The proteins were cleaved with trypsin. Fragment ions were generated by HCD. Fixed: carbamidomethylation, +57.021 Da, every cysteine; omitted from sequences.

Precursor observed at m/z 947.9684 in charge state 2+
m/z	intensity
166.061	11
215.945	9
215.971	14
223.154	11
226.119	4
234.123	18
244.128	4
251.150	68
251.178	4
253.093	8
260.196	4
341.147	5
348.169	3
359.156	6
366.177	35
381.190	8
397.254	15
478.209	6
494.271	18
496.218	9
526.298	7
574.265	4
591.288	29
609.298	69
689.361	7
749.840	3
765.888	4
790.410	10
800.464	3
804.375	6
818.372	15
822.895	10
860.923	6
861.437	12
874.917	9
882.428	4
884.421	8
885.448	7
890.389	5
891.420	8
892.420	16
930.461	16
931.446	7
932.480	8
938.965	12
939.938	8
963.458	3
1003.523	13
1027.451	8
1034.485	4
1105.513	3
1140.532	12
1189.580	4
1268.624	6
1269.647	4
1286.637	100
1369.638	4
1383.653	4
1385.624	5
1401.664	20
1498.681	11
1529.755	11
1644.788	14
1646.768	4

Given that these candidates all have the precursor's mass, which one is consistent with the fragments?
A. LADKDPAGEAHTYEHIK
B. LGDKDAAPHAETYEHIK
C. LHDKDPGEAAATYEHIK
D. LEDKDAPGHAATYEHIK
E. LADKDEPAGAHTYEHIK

(C)
The matched b and y ions number 12 for A, 12 for B, 28 for C, 16 for D and 12 for E.

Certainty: very high, 99%
Fragment matches: 260.196 is y2+ | 397.254 is y3+ | 526.298 is y4+ | 689.361 is y5+ | 790.410 is y6+ | 861.437 is y7+ | 932.480 is y8+ | 1003.523 is y9+ | 1189.580 is y11+ | 1286.637 is y12+ | 1401.664 is y13+ | 1529.755 is y14+ | 1644.788 is y15+ | 822.895 is y15++ | 891.420 is y16++ | 251.150 is b2+ | 366.177 is b3+ | 494.271 is b4+ | 609.298 is b5+ | 892.420 is b8+ | 963.458 is b9+ | 1034.485 is b10+ | 1105.513 is b11+ | 1369.638 is b13+ | 1498.681 is b14+ | 749.840 is b14++ | 818.372 is b15++ | 874.917 is b16++ | 1268.624 is y12-H2O+ | 1383.653 is y13-H2O+ | 882.428 is y16-H2O++ | 348.169 is b3-H2O+ | 591.288 is b5-H2O+ | 223.154 is a2+ | 938.965 is parent-H2O++ | 244.128 is int DK | 253.093 is int HD | 359.156 is int DKD | 381.190 is int HDK | 496.218 is int HDKD